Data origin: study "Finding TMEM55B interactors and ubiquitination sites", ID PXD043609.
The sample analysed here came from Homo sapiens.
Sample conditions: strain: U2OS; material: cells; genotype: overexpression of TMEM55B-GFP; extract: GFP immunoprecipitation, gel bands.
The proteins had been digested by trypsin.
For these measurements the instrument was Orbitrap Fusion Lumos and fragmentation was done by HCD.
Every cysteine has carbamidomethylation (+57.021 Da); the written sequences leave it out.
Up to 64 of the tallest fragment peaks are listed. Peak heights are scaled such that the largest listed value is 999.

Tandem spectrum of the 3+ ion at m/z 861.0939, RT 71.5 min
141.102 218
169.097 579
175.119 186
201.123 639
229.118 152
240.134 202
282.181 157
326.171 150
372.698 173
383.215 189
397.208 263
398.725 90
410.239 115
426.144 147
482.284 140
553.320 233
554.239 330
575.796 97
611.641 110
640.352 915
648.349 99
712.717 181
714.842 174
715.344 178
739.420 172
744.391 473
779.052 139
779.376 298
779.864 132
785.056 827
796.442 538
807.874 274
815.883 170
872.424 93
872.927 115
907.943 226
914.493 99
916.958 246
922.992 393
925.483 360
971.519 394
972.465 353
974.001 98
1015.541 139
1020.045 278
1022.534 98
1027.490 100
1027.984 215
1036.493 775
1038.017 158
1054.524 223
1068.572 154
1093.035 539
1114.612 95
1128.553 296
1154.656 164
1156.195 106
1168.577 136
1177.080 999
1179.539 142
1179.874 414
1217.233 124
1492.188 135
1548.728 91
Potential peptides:
  DLPALQEALRDSSMEEGVSAVAHR	very high
PTMs: none; Calculated mass: 2580.2602 Da; Share of listed intensity explained: 62%; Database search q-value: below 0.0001; From protein: V-type proton ATPase 116 kDa subunit a 3 (TCIRG1, Q13488); Organism: Homo sapiens; Precursor neutral mass: 2580.260 Da
Assigned peaks:
| m/z | ion |
|---|---|
| 175.12 | y1 |
| 383.22 | y3 |
| 482.28 | y4 |
| 553.32 | y5 |
| 640.35 | y6 |
| 739.42 | y7 |
| 796.44 | y8 |
| 398.73 | y8++ |
| 925.48 | y9 |
| 1054.52 | y10 |
| 815.88 | y15++ |
| 872.42 | y16++ |
| 907.94 | y17++ |
| 972.47 | y18++ |
| 1036.49 | y19++ |
| 1093.04 | y20++ |
| 1128.55 | y21++ |
| 1177.08 | y22++ |
| 785.06 | y22+++ |
| 229.12 | b2 |
| 326.17 | b3 |
| 397.21 | b4 |
| 1027.49 | y19-H2O++ |
| 1027.98 | y19-NH3++ |
| 1168.58 | y22-NH3++ |
| 201.12 | a2 |
| 141.10 | internal PA-CO |
| 169.10 | internal PA |
| 282.18 | internal LPA |
| 410.24 | internal PALQ |
| 872.93 | y16++ iso1 |